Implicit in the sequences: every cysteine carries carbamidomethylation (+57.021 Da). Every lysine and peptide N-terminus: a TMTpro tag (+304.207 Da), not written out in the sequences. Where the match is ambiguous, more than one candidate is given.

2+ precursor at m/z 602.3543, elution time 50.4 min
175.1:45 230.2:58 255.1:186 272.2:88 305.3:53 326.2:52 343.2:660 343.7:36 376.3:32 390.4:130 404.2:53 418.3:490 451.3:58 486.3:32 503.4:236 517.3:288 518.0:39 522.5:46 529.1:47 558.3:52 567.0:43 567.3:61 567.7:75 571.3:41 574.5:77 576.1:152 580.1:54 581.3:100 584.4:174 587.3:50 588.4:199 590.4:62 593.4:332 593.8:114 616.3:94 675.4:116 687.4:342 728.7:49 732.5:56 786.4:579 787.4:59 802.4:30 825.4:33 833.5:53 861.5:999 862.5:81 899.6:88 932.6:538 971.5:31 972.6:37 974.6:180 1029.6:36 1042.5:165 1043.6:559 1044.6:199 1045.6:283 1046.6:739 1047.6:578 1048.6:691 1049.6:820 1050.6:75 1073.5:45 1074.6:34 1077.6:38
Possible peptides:
1. LVASGEAPR (99%)
PTMs: only the fixed ones; Formula: C46[13C]7H91N13[15N]2O16; Intensity explained: 46%; Protein: non-specific serine/threonine protein kinase (KY5_1593, A0A291Q4G6); Location: 272-280; Taxon: Streptomyces formicae; Observed mass: 1202.694 Da
Peak assignments: 861.5 -> b6, 343.2 -> y3, 786.4 -> y8, 932.6 -> b7, 418.3 -> b1, 687.4 -> y7, 593.4 -> p-H2O^2, 517.3 -> b2, 588.4 -> b3, 255.1 -> y2-NH3, 390.4 -> a1, 675.4 -> b4, 616.3 -> y6, 272.2 -> y2, 862.5 -> b6 isotope, 787.4 -> y8 isotope, 732.5 -> b5, 833.5 -> a6, 326.2 -> y3-NH3, 175.1 -> y1, 1029.6 -> b8

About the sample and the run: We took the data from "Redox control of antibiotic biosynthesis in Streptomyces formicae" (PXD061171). The sample under study is from Streptomyces formicae. Sample conditions: material: whole-cell biomass; medium: SFM agar; time: 5 days growth. Digestion was done with trypsin. Spectra were acquired by CID fragmentation; the instrument was Orbitrap Eclipse. Fragment tolerance: 0.5 m/z.